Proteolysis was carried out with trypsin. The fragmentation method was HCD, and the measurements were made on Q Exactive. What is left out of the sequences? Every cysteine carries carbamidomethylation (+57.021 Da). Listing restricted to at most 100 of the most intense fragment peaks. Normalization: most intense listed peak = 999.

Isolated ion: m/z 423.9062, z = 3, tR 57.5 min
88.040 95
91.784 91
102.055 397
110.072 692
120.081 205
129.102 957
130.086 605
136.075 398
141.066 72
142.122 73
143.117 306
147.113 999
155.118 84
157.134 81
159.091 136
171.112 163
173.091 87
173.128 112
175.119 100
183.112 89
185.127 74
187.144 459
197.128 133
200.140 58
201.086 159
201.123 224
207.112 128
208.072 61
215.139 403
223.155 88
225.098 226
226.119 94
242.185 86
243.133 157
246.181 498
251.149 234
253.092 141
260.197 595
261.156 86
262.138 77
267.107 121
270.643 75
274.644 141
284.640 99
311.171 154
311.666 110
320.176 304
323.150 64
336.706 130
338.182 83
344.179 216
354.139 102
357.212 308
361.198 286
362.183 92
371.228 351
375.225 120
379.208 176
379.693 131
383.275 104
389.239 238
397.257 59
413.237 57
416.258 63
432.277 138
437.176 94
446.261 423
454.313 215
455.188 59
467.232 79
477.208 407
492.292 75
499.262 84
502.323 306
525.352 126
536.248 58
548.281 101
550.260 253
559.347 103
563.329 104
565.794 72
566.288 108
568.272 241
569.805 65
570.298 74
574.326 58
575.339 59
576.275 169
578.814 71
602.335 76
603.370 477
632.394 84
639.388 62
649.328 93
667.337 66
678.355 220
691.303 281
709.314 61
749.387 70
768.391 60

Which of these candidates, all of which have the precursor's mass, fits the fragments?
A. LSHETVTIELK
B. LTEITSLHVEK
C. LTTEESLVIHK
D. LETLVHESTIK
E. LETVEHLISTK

A
How many b and y ions match? 12 for A, 5 for B, 5 for C, 5 for D and 4 for E.

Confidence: 0.99
Assignments:
- 147.113: y1
- 129.102: y1-H2O
- 110.072: imm H
- 130.086: y1-NH3
- 260.197: y2
- 603.370: y5
- 102.055: imm E
- 371.228: y3-H2O
- 502.323: y4
- 550.260: b5-H2O
- 568.272: b5
- 389.239: y3
- 201.123: b2
- 344.179: int(TIE)
- 173.128: a2
- 354.139: int(SHE)
- 284.640: b5++
- 649.328: b6-H2O
- 183.112: b2-H2O
- 242.185: y2-H2O
- 338.182: b3
- 570.298: y10-NH3++
- 578.814: y10++
- 667.337: b6
- 569.805: y10-H2O++
- 768.391: b7
- 455.188: int(SHET)